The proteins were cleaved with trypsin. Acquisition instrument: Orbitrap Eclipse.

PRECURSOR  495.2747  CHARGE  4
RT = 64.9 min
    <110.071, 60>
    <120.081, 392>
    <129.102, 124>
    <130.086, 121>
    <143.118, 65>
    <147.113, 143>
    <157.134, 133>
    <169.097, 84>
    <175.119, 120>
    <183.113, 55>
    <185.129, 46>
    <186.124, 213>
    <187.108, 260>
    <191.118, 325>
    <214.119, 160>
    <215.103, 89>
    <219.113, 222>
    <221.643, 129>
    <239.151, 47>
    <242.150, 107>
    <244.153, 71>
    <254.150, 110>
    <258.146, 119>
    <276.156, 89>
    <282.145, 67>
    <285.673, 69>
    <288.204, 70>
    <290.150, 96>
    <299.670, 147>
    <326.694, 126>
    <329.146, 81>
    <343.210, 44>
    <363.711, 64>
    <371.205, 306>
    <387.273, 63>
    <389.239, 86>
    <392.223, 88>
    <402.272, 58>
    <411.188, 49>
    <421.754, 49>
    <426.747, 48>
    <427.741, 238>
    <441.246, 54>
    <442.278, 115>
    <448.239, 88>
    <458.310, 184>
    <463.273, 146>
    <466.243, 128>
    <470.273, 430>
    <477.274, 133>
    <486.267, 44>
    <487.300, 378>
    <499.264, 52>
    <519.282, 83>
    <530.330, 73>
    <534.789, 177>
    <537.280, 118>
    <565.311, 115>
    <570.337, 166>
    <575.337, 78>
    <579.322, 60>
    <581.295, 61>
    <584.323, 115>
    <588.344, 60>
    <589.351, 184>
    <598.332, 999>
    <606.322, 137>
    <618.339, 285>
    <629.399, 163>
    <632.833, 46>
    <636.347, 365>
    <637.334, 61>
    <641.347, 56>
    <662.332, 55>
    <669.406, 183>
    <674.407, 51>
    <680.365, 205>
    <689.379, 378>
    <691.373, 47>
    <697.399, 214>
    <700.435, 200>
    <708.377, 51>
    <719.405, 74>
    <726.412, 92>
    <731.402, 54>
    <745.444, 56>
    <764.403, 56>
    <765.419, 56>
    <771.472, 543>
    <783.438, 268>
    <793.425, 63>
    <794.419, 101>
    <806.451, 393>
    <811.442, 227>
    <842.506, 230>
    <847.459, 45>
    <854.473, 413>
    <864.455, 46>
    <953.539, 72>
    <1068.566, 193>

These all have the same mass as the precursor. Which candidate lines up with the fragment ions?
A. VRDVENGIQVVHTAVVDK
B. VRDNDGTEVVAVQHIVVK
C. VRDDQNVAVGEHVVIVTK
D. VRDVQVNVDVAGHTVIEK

Option: D; peptide: VRDVQVNVDVAGHTVIEK.

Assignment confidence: very strong, 99%
Identified fragments: 147.113 is y1, 276.156 is y2, 389.239 is y3, 589.351 is y5, 726.412 is y6, 363.711 is y6 2+, 783.438 is y7, 392.223 is y7 2+, 854.473 is y8, 427.741 is y8 2+, 953.539 is y9, 477.274 is y9 2+, 1068.566 is y10, 534.789 is y10 2+, 584.323 is y11 2+, 641.347 is y12 2+, 371.205 is b3, 470.273 is b4, 598.332 is b5, 299.670 is b5 2+, 697.399 is b6, 811.442 is b7, 129.102 is y1-H2O, 130.086 is y1-NH3, 258.146 is y2-H2O, 765.419 is y7-H2O, 632.833 is y12-NH3 2+, 239.151 is b2-NH3, 120.081 is b2-NH3 2+, 793.425 is b7-H2O, 794.419 is b7-NH3, 343.210 is a3, 442.278 is a4, 570.337 is a5, 669.406 is a6, 186.124 is VN-CO internal, 187.108 is DV-CO internal, 214.119 is VN internal, 215.103 is DV internal, 329.146 is NVD internal, 441.246 is VQVN internal, 499.264 is RDVQ internal, 110.071 is Imm-H
Likely also present: FAAAVQAALK (2+), giving 219.113 is b2, 290.150 is b3, 402.272 is y4, 530.330 is y5, 629.399 is y6, 700.435 is y7, 771.472 is y8, 842.506 is y9